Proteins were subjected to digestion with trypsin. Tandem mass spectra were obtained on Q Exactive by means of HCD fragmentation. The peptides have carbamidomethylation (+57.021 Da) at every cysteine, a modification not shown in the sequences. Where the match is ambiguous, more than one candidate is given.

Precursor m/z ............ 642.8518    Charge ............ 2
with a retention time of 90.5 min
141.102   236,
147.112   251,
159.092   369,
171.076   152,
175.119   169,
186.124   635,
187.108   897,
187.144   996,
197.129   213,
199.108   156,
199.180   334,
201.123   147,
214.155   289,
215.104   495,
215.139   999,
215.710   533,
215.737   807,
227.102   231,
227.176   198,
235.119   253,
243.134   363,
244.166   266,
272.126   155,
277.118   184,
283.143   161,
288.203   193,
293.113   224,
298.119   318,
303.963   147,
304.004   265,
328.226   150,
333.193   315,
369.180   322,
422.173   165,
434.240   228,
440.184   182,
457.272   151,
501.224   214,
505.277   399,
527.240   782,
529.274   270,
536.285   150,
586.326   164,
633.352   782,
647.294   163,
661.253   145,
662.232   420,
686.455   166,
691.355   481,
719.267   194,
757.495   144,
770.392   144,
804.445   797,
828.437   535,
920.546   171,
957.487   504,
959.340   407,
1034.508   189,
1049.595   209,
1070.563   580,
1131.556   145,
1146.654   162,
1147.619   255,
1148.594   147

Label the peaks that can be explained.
{"147.11": "y1 +K", "529.27": "y5", "828.44": "y7 +WL", "957.49": "y8 +E", "1070.56": "y9 +L", "215.14": "b2 +TL", "328.23": "b3 +L", "457.27": "b4 +E", "186.12": "y2-H2O", "187.11": "y2-NH3", "197.13": "b2-H2O", "187.14": "a2", "159.09": "imm. W"}

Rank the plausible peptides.
TLLEWLTHSGK
How sure: high
Next best: nothing close

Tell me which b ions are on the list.
b2, b3 and b4.

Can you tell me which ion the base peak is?
The peak at m/z 215.139 is assigned to b2, which represents the first 2 residues (TL), charge 1+.

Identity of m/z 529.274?
m/z: 529.274 | Ion: y5 | Description: the last 5 residues (THSGK), charge 1+

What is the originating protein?
Acyl-coenzyme A thioesterase 13 (ACOT13, F6QGE6), residues 90 to 100.